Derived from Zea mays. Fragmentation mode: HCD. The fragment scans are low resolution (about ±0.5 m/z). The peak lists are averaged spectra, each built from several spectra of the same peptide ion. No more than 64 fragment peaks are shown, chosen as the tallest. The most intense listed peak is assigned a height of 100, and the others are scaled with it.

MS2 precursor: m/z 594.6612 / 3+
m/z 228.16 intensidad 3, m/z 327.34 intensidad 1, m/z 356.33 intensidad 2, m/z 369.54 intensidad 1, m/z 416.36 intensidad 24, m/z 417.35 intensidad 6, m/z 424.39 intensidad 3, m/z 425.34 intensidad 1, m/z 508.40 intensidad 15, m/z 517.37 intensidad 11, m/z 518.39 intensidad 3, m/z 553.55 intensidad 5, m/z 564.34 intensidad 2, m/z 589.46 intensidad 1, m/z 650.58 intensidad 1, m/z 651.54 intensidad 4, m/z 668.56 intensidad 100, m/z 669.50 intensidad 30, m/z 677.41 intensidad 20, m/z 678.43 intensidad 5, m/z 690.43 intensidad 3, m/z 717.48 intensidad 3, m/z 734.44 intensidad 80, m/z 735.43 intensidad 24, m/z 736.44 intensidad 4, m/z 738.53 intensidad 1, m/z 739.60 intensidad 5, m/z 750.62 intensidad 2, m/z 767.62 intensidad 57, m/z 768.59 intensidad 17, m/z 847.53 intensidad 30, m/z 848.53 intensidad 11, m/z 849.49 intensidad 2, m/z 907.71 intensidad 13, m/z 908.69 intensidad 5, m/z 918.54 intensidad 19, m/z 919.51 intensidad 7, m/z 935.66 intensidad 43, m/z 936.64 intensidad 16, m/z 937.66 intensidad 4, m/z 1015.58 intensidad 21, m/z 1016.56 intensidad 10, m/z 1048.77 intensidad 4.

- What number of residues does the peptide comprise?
  Residue count: 17.

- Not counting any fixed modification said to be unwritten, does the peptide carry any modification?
  Yes, as follows: carbamidomethylation on C12.

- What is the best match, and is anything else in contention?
  RLGILDVPAIGC(cam)TPGSR 99%

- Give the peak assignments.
  416.36 = y4+, 517.37 = y5+, 677.41 = y6+, 734.44 = y7+, 847.53 = y8+, 918.54 = y9+, 1015.58 = y10+, 508.40 = y10++, 327.34 = b3+, 668.56 = b6+, 767.62 = b7+, 935.66 = b9+, 1048.77 = b10+, 717.48 = y7-NH3+, 651.54 = b6-NH3+, 739.60 = a7+, 907.71 = a9+, 417.35 = y4+ 13C, 518.39 = y5+ 13C, 669.50 = b6+ 13C, 678.43 = y6+ 13C, 735.43 = y7+ 13C, 768.59 = b7+ 13C, 848.53 = y8+ 13C, 919.51 = y9+ 13C, 936.64 = b9+ 13C, 1016.56 = y10+ 13C

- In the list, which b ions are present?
  b3, b6, b7, b9 and b10.

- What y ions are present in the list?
  y4, y5, y6, y7, y8, y9 and y10.

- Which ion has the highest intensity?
  That peak, m/z 668.56, is b6+: the first 6 residues (RLGILD), charge 1+.

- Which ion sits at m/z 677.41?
  The ion y6+ gives the peak at m/z 677.41; it corresponds to the last 6 residues (CTPGSR), charge 1+.